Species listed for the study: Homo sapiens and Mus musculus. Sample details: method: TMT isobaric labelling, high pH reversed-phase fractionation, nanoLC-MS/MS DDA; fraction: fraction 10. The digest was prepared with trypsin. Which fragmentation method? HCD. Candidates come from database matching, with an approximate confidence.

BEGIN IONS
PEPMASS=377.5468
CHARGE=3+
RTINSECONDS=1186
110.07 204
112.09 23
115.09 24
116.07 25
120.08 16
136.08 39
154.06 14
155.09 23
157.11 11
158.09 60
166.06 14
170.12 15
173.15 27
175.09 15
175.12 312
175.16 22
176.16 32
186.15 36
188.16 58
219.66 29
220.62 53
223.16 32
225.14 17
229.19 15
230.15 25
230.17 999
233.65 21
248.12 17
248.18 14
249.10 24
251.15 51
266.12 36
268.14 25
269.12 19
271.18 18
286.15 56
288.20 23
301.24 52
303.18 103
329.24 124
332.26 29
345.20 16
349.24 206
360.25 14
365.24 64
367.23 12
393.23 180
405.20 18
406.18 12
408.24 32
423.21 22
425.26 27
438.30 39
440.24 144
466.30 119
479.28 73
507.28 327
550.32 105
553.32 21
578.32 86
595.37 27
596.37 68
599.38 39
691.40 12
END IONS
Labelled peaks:
175.12	y1
303.18	y2
440.24	y3
220.62	y3^2
553.32	y4
393.23	b1
507.28	b2
578.32	b3
691.40	b4
157.11	y1-H2O
158.09	y1-NH3
286.15	y2-NH3
423.21	y3-NH3
365.24	a1
479.28	a2
550.32	a3
223.16	internal LH-CO
251.15	internal LH
266.12	internal HQ
110.07	imm(H)
112.09	imm(R-NH3)
136.08	imm(Y)
230.17	cleaved tag
Matches:
#1 [+229.1629]-YNALHQR	99%
Modified residues: a TMT 6/10/11-plex tag on the N-terminus
Formula: C47[13C]4H80N15[15N]O13
Monoisotopic mass: 1129.6195 Da
Error: -0.8 ppm
Explained intensity: 68%
Observed mass: 1129.619 Da